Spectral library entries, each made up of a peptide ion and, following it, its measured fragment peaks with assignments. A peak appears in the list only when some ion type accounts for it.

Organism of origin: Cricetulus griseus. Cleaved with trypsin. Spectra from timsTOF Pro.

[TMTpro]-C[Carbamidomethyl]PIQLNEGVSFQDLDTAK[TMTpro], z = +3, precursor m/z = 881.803
102.0560 6 imm(E)
120.0820 59 imm(F)
391.1620 4 int. FQD
451.3210 35 y1
465.2430 42 b1
478.1890 6 int. SFQD
522.3540 45 y2
539.2880 6 y7-NH3++
562.2970 4 b2
605.3940 4 y3-H2O
623.3960 63 y3
647.3790 24 a3
675.3770 76 b3
720.4140 12 y4-H2O
738.4280 65 y4
775.4430 5 a4
803.4380 100 b4
851.5160 42 y5
888.5230 4 a5
916.5210 63 b5
966.5380 49 y6
1030.5630 30 b6
1077.5770 7 y7-NH3
1094.5959 13 y7
1142.5820 9 b7-NH3
1159.6190 32 b7
1199.6080 21 b8-NH3
1216.6320 12 b8
1315.7050 8 b9
1328.7020 8 y9
1402.7300 4 b10
How sure: firm, 99%